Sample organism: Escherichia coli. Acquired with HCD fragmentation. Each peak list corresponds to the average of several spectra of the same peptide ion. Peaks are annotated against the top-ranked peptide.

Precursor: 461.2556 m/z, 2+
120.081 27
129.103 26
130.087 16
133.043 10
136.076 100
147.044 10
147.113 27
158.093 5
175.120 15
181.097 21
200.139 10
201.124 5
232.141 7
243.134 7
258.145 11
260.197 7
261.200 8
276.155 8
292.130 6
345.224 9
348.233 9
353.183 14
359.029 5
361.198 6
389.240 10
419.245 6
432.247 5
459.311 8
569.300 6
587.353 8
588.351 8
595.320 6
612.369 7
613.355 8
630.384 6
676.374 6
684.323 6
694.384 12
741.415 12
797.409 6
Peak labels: imm Y = 136.08 | y1 = 147.11 | y1-H2O = 129.10 | y1-NH3 = 130.09 | y6-NH3 = 741.42 | y2-H2O = 258.15 | y3 = 389.24 | y5-NH3 = 613.36 | y2 = 276.16 | LE internal = 243.13 | y5-H2O = 612.37 | b2 = 292.13 | y5 = 630.38
Likeliest peptide: YQQLLEK
Posterior probability: 99%
Competing matches: none
Modifications: none
Calculated monoisotopic mass: 920.4967 Da
Cleavages seen: 4 of 6
Organism: Escherichia coli